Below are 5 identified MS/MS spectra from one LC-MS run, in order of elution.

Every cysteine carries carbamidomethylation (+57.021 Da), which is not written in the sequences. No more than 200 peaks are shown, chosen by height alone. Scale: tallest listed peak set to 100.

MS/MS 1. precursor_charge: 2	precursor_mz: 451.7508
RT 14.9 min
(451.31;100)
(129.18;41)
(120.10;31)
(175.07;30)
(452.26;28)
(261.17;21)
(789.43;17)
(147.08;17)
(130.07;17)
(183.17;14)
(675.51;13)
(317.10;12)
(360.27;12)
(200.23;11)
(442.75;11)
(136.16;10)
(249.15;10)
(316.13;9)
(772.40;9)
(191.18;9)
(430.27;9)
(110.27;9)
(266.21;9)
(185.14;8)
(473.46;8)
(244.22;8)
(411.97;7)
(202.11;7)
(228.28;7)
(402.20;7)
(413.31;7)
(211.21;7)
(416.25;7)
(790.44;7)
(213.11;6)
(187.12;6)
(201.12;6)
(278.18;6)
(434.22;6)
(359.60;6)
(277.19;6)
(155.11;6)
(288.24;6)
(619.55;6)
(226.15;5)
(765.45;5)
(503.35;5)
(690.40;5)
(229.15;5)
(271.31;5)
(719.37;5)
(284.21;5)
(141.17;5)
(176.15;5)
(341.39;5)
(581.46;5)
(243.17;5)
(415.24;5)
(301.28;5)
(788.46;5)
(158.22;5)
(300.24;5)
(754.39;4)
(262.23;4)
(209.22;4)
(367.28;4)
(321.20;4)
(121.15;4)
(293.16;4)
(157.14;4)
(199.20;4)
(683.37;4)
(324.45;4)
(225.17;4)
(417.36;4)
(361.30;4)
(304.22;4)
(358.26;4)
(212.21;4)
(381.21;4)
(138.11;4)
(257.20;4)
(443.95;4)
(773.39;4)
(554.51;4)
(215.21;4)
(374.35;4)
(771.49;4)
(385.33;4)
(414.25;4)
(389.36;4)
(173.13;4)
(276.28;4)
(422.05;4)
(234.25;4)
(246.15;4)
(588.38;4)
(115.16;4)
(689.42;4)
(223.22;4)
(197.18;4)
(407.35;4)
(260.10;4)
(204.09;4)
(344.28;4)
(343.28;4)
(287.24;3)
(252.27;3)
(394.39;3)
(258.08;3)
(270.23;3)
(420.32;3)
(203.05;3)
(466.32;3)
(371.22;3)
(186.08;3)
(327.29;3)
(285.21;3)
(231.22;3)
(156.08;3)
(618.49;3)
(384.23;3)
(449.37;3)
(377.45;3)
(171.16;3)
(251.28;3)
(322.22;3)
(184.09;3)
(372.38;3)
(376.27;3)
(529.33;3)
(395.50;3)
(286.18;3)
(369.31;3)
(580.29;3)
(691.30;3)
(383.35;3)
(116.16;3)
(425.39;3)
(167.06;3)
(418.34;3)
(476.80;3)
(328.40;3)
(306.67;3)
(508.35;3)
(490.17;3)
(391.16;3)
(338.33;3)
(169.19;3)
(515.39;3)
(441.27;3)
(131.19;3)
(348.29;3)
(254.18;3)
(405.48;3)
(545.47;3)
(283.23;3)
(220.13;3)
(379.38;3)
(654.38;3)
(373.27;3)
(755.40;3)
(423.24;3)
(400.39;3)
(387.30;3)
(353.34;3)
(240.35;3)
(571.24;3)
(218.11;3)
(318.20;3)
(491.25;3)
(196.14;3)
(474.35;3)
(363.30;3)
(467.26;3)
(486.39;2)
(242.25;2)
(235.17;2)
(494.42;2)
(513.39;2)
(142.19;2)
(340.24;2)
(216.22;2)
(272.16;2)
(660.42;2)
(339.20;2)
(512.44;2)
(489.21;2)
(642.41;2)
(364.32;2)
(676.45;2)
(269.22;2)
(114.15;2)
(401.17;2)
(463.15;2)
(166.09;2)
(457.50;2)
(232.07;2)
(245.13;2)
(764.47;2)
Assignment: INSDIVNK (confident)
Error: +0.2 ppm; Precursor neutral mass: 901.487 Da
Explained peaks: 129.18 (y1-18) | 261.17 (y2) | 789.43 (y7) | 147.08 (y1) | 675.51 (y6) | 360.27 (y3) | 200.23 (a2) | 442.75 (parent-18^2+) | 430.27 (b4) | 790.44 (y7 13C) | 243.17 (y2-18) | 361.30 (y3 13C) | 588.38 (y5) | 343.28 (y3-17) | 287.24 (a3) | 642.41 (b6) | 676.45 (y6 13C)

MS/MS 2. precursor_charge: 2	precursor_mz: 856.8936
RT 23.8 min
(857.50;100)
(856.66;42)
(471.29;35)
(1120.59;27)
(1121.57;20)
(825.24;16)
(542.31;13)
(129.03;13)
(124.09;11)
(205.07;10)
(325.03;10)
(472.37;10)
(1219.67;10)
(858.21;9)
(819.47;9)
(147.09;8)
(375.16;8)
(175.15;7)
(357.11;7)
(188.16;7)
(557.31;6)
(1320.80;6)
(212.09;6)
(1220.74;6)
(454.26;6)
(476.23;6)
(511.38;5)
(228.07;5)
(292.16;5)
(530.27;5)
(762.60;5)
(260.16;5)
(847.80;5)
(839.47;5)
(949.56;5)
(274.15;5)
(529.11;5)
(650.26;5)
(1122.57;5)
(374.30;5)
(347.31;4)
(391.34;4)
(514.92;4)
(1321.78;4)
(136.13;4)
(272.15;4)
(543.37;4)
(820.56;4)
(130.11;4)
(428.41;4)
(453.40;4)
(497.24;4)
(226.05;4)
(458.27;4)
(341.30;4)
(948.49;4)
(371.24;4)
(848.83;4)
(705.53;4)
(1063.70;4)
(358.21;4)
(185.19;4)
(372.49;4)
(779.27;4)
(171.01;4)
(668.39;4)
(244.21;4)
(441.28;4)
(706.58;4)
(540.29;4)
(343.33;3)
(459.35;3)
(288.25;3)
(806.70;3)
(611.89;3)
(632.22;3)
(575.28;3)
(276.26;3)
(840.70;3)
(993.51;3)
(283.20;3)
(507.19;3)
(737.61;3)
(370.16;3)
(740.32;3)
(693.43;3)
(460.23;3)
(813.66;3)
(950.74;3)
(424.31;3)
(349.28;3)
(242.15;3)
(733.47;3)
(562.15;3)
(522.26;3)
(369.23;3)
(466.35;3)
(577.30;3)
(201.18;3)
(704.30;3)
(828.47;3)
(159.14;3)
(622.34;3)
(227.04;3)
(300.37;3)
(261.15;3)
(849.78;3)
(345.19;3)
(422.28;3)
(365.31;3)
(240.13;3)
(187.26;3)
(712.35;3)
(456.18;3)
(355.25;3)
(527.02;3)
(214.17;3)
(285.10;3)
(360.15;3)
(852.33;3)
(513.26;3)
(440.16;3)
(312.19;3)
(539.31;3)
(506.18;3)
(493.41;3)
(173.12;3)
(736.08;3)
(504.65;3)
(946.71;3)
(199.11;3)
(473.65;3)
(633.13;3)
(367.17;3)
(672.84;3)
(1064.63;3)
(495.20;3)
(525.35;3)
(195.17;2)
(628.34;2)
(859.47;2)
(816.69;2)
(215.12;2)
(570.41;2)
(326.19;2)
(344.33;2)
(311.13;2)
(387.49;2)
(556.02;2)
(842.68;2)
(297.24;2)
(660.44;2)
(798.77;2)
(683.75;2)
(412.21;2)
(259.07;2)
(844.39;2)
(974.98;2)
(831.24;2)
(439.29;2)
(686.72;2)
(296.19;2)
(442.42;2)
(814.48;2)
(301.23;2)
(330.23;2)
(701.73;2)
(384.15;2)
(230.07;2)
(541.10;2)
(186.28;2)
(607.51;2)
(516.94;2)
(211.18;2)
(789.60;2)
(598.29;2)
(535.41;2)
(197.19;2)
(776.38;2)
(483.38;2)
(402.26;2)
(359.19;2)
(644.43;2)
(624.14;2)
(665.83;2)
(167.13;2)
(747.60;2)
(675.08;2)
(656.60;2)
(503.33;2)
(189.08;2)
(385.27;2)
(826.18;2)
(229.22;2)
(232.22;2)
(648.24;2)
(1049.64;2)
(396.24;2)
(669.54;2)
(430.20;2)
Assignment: GM[Oxidation]STTVGDEGGYAPNLK (confident)
Error: +0.2 ppm; Precursor neutral mass: 1711.773 Da
Explained peaks: 471.29 (y4) | 1120.59 (y11) | 1121.57 (y11 13C) | 542.31 (y5) | 129.03 (y1-18) | 205.07 (b2) | 472.37 (y4 13C) | 1219.67 (y12) | 819.47 (y8) | 147.09 (y1) | 375.16 (b4-18) | 1320.80 (y13) | 1220.74 (y12 13C) | 454.26 (y4-17) | 476.23 (b5-18) | 292.16 (b3) | 260.16 (y2) | 274.15 (b3-18) | 650.26 (b7) | 374.30 (y3) | 1321.78 (y13 13C) | 136.13 (Y immonium) | 543.37 (y5 13C) | 820.56 (y8 13C) | 948.49 (y9) | 705.53 (y6) | 632.22 (b7-18) | 575.28 (b6-18) | 828.47 (y16^2+) | 622.34 (a7) | 525.35 (y5-17)

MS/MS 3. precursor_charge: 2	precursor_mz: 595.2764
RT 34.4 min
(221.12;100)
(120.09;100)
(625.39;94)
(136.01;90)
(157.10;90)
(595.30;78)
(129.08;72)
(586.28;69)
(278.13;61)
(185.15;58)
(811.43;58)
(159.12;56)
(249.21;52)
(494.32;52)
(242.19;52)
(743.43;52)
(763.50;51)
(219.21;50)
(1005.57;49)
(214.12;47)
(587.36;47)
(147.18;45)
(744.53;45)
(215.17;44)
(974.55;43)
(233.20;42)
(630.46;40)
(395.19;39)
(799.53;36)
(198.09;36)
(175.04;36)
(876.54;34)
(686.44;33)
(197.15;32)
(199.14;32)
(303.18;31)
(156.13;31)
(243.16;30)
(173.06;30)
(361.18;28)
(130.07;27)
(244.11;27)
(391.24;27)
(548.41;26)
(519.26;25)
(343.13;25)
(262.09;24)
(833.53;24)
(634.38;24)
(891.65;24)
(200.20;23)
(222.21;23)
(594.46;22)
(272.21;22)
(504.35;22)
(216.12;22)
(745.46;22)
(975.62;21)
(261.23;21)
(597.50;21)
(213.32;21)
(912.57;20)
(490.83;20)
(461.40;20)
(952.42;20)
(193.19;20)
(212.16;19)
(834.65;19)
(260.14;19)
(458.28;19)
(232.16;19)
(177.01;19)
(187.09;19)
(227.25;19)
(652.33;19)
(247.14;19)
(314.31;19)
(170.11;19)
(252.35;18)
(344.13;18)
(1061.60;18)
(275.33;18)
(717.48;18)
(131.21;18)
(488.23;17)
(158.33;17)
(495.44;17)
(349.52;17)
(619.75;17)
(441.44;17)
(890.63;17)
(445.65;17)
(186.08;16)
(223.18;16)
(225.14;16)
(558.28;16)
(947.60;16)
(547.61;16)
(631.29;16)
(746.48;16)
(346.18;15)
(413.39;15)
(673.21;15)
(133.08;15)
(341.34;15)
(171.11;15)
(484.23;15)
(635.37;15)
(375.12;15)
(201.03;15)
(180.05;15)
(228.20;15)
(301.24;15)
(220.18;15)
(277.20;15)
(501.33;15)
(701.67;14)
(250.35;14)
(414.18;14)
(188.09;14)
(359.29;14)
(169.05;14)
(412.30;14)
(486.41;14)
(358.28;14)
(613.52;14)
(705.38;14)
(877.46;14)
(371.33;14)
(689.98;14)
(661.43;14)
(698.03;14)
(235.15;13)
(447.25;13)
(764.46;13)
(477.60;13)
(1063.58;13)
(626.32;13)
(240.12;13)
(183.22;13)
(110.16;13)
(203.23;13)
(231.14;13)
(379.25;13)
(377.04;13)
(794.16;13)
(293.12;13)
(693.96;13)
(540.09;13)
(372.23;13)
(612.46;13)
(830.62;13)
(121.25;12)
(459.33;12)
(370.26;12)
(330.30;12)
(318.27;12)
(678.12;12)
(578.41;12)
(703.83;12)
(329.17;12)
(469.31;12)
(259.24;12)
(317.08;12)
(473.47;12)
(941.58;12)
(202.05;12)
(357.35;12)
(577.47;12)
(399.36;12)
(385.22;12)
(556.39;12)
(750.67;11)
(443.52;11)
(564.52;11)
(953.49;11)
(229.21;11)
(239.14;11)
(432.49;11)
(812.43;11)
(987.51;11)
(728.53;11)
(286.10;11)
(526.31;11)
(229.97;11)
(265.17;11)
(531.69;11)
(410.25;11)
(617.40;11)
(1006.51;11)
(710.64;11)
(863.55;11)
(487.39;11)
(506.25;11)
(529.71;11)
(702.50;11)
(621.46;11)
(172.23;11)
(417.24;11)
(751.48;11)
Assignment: QSYWMVYGR (confident)
Error: -0.3 ppm; Precursor neutral mass: 1188.538 Da
Explained peaks: 625.39 (y5) | 136.01 (Y immonium) | 157.10 (y1-18) | 586.28 (parent-18^2+) | 811.43 (y6) | 159.12 (W immonium) | 494.32 (y4) | 214.12 (y2-18) | 974.55 (y7) | 395.19 (y3) | 198.09 (b2-18) | 175.04 (y1) | 361.18 (b3-18) | 975.62 (y7 13C) | 232.16 (y2) | 1061.60 (y8) | 495.44 (y4 13C) | 626.32 (y5 13C) | 379.25 (b3) | 812.43 (y6 13C)

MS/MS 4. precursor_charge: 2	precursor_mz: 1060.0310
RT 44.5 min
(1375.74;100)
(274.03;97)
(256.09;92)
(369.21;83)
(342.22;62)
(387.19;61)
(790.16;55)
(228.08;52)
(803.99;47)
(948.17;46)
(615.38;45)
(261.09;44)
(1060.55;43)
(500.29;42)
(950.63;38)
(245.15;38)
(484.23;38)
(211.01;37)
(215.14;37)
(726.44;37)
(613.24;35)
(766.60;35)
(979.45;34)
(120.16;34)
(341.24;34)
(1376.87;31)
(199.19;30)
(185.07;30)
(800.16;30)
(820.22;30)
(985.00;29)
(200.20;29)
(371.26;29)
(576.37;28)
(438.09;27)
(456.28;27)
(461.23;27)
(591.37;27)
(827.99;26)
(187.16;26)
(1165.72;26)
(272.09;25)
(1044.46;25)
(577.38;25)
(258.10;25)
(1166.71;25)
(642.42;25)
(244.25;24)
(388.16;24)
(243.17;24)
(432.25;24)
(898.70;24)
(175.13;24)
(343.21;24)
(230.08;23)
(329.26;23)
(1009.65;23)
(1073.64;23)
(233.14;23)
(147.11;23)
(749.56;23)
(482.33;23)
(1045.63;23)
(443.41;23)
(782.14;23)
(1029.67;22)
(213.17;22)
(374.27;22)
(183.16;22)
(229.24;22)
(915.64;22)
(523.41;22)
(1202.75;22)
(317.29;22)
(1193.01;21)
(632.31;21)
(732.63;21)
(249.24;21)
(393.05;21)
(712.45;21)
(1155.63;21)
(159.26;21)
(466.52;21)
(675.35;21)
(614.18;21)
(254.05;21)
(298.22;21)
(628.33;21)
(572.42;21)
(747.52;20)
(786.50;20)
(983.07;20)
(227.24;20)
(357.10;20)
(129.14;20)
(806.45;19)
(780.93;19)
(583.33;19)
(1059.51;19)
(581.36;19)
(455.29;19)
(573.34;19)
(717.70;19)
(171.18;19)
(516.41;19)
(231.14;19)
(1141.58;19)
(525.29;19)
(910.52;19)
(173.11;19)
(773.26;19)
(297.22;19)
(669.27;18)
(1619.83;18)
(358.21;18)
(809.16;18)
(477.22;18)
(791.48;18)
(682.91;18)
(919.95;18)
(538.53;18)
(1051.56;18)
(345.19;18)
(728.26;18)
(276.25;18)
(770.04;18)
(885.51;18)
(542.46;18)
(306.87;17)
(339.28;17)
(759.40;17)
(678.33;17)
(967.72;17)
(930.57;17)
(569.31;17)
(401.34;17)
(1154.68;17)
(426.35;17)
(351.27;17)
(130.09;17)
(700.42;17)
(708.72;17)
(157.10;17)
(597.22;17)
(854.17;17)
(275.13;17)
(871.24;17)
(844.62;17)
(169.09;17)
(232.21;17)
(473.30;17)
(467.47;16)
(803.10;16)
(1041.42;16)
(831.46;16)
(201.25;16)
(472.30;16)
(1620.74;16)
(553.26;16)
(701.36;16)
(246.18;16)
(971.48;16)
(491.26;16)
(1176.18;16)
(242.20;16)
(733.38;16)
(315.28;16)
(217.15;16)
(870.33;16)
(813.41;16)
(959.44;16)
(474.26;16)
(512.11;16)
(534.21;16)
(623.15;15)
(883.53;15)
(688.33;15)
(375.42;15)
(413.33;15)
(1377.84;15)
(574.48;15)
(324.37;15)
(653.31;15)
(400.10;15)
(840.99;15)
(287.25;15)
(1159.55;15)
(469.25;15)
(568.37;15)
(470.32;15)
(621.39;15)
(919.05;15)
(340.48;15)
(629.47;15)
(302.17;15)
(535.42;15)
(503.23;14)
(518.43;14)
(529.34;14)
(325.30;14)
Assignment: DGTLIDEPINTFQVDSINK (confident)
Error: -0.3 ppm; Precursor neutral mass: 2118.047 Da
Explained peaks: 1375.74 (y12) | 274.03 (b3) | 256.09 (b3-18) | 369.21 (b4-18) | 387.19 (b4) | 615.38 (b6) | 261.09 (y2) | 500.29 (b5) | 950.63 (y8) | 726.44 (b7-18) | 120.16 (F immonium) | 1376.87 (y12 13C) | 576.37 (y5) | 461.23 (y4) | 1165.72 (y10) | 243.17 (y2-18) | 147.11 (y1) | 482.33 (b5-18) | 374.27 (y3) | 675.35 (y6) | 129.14 (y1-18) | 173.11 (b2) | 1619.83 (y14) | 597.22 (b6-18) | 472.30 (a5) | 1620.74 (y14 13C) | 813.41 (a8)

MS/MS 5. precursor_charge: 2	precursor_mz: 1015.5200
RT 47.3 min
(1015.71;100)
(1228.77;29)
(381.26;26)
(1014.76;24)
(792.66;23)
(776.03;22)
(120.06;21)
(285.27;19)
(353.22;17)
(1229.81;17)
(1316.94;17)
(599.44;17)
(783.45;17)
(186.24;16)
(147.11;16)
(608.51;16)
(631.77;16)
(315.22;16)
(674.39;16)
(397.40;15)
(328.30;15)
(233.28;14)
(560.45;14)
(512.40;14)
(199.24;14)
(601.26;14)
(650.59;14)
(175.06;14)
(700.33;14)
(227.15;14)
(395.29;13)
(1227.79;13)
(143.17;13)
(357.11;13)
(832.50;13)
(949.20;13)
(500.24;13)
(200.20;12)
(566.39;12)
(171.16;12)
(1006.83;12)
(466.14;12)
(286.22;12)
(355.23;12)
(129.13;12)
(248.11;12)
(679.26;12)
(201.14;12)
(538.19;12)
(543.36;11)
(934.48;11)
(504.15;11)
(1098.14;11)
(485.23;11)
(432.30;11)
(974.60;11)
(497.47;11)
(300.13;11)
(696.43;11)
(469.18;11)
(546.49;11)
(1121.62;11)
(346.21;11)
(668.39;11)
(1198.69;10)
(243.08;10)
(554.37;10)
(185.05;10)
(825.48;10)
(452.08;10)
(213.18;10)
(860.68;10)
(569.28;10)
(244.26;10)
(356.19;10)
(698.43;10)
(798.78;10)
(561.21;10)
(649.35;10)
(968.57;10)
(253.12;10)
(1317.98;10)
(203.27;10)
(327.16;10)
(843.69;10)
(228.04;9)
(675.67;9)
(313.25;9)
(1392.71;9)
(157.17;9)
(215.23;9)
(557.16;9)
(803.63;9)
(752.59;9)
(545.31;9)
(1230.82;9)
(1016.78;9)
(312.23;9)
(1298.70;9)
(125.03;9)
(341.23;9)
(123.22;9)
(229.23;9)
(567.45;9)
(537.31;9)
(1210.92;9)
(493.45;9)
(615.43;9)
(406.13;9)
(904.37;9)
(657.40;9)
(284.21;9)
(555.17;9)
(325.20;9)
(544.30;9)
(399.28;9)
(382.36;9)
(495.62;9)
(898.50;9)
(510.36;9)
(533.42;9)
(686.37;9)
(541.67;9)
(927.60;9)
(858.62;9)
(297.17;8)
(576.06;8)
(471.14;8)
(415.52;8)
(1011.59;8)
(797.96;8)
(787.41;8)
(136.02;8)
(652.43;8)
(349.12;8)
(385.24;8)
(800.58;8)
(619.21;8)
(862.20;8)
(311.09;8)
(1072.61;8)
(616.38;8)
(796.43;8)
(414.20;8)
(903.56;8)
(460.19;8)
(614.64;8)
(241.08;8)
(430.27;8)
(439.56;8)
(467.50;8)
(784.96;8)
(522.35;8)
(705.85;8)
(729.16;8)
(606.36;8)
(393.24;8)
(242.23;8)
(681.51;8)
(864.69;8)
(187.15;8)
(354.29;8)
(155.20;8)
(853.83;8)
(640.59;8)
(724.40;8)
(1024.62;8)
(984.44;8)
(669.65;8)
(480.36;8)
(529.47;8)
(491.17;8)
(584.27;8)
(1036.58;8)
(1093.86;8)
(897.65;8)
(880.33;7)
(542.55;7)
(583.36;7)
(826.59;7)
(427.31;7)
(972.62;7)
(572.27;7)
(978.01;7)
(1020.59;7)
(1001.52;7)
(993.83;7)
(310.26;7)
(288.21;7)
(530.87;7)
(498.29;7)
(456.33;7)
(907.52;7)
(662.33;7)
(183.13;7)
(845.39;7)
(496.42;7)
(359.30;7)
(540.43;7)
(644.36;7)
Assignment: [Gln->pyro-Glu]-QGLVVGTGHAAENITGFFTK (confident)
Error: -0.7 ppm; Precursor neutral mass: 2029.025 Da
Explained peaks: 381.26 (b4) | 120.06 (F immonium) | 599.44 (y5) | 147.11 (y1) | 700.33 (y6) | 395.29 (y3) | 832.50 (b9) | 1006.83 (parent-18^2+) | 248.11 (y2) | 974.60 (b11) | 1198.69 (y11) | 1392.71 (y13) | 537.31 (b6) | 382.36 (b4 13C) | 927.60 (y8) | 796.43 (y7-17) | 903.56 (b10) | 480.36 (b5)

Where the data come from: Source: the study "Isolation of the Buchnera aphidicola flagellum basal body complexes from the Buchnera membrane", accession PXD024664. The sample under study is from Buchnera aphidicola str. APS (Acyrthosiphon pisum). Tests a procedure to isolate flagellum basal body complexes from the membrane of the aphid endosymbiont Buchnera aphidicola. Samples were taken at five successive purification steps (lysate, pH 10, first spin, third spin, final pellet) and analysed by proteomics to follow the enrichment of flagellum-related proteins. Digestion enzyme: trypsin. Spectrometer: Orbitrap Fusion. The fragment scans are low resolution (about ±0.5 m/z).